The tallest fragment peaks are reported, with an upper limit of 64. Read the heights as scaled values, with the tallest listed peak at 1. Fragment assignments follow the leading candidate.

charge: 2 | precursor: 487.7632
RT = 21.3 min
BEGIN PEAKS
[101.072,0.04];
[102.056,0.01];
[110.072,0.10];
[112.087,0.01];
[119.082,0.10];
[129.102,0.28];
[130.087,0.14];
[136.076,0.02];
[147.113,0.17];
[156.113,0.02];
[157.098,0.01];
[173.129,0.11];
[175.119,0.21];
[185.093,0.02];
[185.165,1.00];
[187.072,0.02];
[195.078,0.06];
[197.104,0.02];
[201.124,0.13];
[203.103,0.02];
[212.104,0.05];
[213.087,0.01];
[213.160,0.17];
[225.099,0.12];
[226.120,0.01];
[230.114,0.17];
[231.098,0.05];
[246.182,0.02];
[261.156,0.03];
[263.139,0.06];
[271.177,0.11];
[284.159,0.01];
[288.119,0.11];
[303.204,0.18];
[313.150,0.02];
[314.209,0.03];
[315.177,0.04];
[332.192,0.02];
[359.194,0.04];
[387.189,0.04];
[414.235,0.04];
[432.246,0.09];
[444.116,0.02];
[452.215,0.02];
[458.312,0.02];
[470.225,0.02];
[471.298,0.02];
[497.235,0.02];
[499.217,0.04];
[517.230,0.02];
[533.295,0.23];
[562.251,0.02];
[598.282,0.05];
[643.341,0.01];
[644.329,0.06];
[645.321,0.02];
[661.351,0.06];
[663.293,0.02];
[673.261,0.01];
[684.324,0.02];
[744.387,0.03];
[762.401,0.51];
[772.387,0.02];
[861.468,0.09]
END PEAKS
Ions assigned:
* 147.113 = y1 +K
* 261.156 = y2 +N
* 332.192 = y3 +A
* 562.251 = y5 +DD
* 663.293 = y6 +T
* 213.160 = b2 +VI
* 643.341 = b6
* 129.102 = y1-H2O
* 130.087 = y1-NH3
* 185.165 = a2
* 314.209 = int IVT
Suggested sequence: VIVTDDANK
Chance of being right: 99%
Modifications: none | Chemical formula: C41H71N11O16 | Mass error: +3.9 ppm | Bonds covered: 6 of 8 | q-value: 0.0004 | Observed mass: 973.512 Da | Order not fixed by the main ion series: V1-I2

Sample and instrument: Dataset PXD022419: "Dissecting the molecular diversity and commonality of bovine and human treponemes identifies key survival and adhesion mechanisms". Sample conditions: material: cell pellet. Protein cleavage by trypsin. Mass spectrometer used: Q Exactive.